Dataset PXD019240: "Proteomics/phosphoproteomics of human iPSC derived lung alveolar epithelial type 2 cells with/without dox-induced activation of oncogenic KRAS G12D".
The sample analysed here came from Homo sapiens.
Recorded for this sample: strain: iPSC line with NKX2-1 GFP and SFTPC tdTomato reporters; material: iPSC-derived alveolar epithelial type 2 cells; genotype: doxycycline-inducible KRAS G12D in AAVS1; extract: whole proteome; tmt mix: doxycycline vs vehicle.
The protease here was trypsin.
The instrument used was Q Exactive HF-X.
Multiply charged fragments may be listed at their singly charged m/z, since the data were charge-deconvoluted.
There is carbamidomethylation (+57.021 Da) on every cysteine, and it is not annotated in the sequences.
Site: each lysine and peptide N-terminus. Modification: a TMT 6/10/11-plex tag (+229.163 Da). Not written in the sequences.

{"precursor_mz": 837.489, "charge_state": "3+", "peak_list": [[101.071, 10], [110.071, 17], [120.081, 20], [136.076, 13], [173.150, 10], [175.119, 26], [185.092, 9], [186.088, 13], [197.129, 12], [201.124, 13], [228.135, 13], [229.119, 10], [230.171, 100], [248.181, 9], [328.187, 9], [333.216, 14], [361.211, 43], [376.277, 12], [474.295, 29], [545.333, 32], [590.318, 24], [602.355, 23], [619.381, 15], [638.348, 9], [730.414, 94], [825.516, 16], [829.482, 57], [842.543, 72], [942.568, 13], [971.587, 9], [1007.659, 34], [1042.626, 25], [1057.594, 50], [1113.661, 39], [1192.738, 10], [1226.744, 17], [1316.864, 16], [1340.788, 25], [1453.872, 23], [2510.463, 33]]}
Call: MIAGQVLDINLAAEPKVNR (very strong, 99%)
Modified residues: only the fixed ones; Calculated monoisotopic mass: 2509.4456 Da; Intensity explained: 79%; Bond coverage: 15 of 18; Protein: Heterogeneous nuclear ribonucleoproteins C1/C2 (HNRNPC, P07910); Position in protein: 74-92; Order not shown by the fragments: P15-N18
Peak annotations: 175.119 is y1; 842.543 is y5; 971.587 is y6; 1042.626 is y7; 1113.661 is y8; 1226.744 is y9; 1340.788 is y10; 1453.872 is y11; 361.211 is b1; 474.295 is b2; 545.333 is b3; 602.355 is b4; 730.414 is b5; 829.482 is b6; 942.568 is b7; 1057.594 is b8; 825.516 is y5-NH3; 333.216 is a1; 2510.463 is precursor; 186.088 is int GQ; 201.124 is int LD-CO; 228.135 is int QV; 229.119 is int LD; 328.187 is int VLD; 101.071 is immonium Q; 230.171 is cleaved tag